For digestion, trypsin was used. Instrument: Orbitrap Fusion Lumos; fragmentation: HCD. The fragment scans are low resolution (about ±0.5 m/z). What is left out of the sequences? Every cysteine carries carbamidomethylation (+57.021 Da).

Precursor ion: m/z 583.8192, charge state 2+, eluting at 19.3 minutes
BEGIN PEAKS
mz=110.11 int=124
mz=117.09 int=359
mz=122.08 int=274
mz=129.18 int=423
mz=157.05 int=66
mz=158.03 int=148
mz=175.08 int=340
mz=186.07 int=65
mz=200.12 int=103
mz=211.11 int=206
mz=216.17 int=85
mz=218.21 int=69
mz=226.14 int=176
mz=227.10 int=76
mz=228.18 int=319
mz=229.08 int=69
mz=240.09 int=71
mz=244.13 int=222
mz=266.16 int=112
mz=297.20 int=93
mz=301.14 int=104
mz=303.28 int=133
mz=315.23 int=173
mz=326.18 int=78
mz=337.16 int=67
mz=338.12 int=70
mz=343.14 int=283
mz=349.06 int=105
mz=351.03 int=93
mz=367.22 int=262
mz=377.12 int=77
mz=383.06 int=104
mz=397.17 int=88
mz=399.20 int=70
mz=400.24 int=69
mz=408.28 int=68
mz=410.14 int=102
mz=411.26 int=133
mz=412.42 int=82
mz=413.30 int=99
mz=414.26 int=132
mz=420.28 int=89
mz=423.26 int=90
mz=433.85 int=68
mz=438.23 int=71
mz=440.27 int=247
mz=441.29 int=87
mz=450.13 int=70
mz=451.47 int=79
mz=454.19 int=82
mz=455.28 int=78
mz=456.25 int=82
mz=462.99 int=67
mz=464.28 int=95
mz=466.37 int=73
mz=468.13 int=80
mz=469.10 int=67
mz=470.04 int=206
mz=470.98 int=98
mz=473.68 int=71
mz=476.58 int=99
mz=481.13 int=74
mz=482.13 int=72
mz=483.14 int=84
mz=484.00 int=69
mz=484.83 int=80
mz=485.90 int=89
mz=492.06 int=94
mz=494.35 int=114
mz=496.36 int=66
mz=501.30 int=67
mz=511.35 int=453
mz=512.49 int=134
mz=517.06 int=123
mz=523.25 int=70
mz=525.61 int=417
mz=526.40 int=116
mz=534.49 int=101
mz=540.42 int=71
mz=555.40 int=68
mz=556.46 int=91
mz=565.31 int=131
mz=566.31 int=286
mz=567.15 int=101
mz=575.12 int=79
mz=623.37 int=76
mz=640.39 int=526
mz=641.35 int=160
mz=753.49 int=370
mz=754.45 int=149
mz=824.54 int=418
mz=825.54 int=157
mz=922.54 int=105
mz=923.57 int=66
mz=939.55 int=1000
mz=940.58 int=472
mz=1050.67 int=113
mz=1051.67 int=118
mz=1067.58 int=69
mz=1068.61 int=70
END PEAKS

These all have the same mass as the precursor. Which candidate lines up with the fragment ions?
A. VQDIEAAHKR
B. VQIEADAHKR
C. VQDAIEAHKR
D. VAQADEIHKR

C = VQDAIEAHKR. Matched b and y ions: 14 for A, 12 for B, 17 for C and 8 for D.

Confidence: 99%
Peak annotations:
m/z 175.08: y1
m/z 303.28: y2
m/z 440.27: y3
m/z 511.35: y4
m/z 640.39: y5
m/z 753.49: y6
m/z 824.54: y7
m/z 939.55: y8
m/z 1067.58: y9
m/z 534.49: y9++
m/z 228.18: b2
m/z 343.14: b3
m/z 414.26: b4
m/z 157.05: y1-H2O
m/z 423.26: y3-NH3
m/z 494.35: y4-NH3
m/z 623.37: y5-NH3
m/z 922.54: y8-NH3
m/z 211.11: b2-NH3
m/z 326.18: b3-NH3
m/z 397.17: b4-NH3
m/z 200.12: a2
m/z 315.23: a3
m/z 110.11: imm H
m/z 441.29: y3 isotope
m/z 512.49: y4 isotope
m/z 641.35: y5 isotope
m/z 754.45: y6 isotope
m/z 825.54: y7 isotope
m/z 923.57: y8-NH3 isotope
m/z 940.58: y8 isotope